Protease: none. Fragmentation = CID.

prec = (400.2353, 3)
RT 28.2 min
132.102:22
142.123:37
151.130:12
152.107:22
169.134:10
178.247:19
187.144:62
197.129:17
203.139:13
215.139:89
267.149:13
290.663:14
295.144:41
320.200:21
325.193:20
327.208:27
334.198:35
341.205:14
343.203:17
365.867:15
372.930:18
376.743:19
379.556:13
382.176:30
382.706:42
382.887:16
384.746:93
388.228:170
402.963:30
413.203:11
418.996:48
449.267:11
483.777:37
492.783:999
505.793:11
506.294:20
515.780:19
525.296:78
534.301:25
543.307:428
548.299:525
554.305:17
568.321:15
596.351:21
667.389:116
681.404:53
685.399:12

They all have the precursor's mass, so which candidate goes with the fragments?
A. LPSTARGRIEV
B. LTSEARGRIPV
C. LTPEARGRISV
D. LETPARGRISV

B, i.e. LTSEARGRIPV. Matches among the b and y ions: 1 for A, 5 for B, 3 for C and 1 for D.

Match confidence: 0.99
Explained peaks: 492.783 = b9++, 543.307 = y10++, 384.746 = y7++, 215.139 = b2, 187.144 = a2, 483.777 = b9-H2O++, 534.301 = y10-H2O++, 197.129 = b2-H2O, 449.267 = y8++, 413.203 = b4-H2O